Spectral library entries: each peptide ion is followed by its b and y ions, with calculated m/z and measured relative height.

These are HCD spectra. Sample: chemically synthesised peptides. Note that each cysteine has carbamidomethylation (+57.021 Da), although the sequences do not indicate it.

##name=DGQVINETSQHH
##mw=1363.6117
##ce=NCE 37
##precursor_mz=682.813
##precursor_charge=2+
mz|rel. int.|assignment
156.077|32|y1
173.056|22|b2
293.136|21|y2
301.114|100|b3
400.183|25|b4
421.194|3|y3
508.226|11|y4
513.267|2|b5
609.274|15|y5
738.317|7|y6
756.352|1|b7
852.359|28|y7
965.444|21|y8
1064.512|7|y9

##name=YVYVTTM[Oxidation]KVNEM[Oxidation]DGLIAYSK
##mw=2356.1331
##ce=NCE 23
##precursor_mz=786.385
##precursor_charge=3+
mz|rel. int.|assignment
234.145|4|y2
263.139|60|b2
397.208|2|y3
426.202|31|b3
468.245|8|y4
525.271|12|b4
581.329|4|y5
626.318|2|b5
628.795|2|y11 2+
742.377|10|y13 2+
751.435|6|y7
815.894|8|y14 2+
866.418|27|y15 2+
916.942|81|y16 2+
966.476|52|y17 2+
1013.497|6|y9
1048.008|100|y18 2+
1256.583|2|y11

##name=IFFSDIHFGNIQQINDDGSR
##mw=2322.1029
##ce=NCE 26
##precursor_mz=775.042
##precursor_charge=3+
mz|rel. int.|assignment
175.119|1|y1
261.160|38|b2
319.172|10|y3
388.680|1|y7 2+
408.228|4|b3
434.199|8|y4
452.710|2|y8 2+
516.739|3|y9 2+
549.226|6|y5
573.281|2|y10 2+
589.785|4|b10 2+
610.287|2|b5
646.327|2|b11 2+
663.269|30|y6
710.356|4|b12 2+
732.347|2|y13 2+
774.386|8|b13 2+
776.353|23|y7
800.877|8|y14 2+
830.928|1|b14 2+
857.419|8|y15 2+
860.430|1|b7
904.412|21|y8
914.932|3|y16 2+
958.448|16|y17 2+
1007.499|1|b8
1031.983|76|y18 2+
1032.470|100|y9
1105.517|16|y19 2+
1145.555|2|y10
1178.563|8|b10
1291.647|6|b11
1316.619|4|y12
1419.706|4|b12
1463.687|3|y13

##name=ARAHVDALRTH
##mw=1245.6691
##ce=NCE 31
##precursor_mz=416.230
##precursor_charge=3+
mz|rel. int.|assignment
156.077|31|y1
218.624|27|b4 2+
228.146|2|b2
257.124|4|y2
263.658|3|y4 2+
268.159|6|b5 2+
299.183|16|b3
325.672|40|b6 2+
356.690|5|y6 2+
361.191|7|b7 2+
406.225|7|y7 2+
413.226|8|y3
436.242|100|b4
495.783|6|b9 2+
510.273|2|y9 2+
526.310|12|y4
535.310|2|b5
546.307|3|b10 2+
597.347|31|y5
650.337|8|b6
712.374|49|y6
721.374|2|b7
811.442|6|y7

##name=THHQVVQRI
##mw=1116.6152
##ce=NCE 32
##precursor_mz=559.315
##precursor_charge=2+
mz|rel. int.|assignment
239.114|59|b2
376.173|14|b3
440.262|66|y7 2+
493.768|4|b8 2+
504.231|4|b4
508.791|21|y8 2+
515.330|11|y4
603.300|4|b5
614.398|25|y5
742.457|59|y6
879.516|100|y7

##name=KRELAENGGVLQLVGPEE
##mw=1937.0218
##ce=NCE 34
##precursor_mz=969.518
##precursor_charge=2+
mz|rel. int.|assignment
148.060|2|y1
277.103|9|y2
285.203|2|b2
374.156|97|y3
414.246|3|b3
431.177|100|y4
478.251|8|b9 2+
527.330|6|b4
527.786|23|b10 2+
530.246|21|y5
584.328|19|b11 2+
598.367|7|b5
643.330|6|y6
648.357|43|b12 2+
704.899|28|b13 2+
727.410|11|b6
754.433|11|b14 2+
771.388|2|y7
782.944|3|b15 2+
841.453|7|b7
895.992|2|b17 2+
898.474|2|b8
955.496|6|b9
1054.564|13|b10
1167.648|12|b11
1295.707|14|b12
1408.791|9|b13
1507.859|8|b14
1564.881|4|b15

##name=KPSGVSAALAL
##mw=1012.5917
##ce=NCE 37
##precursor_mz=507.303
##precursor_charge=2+
mz|rel. int.|assignment
132.102|45|y1
203.139|32|y2
226.155|4|b2
313.187|6|b3
349.695|4|b8 2+
469.277|4|b5
556.309|4|b6
627.346|27|b7
698.383|100|b8
811.467|46|b9
882.504|11|b10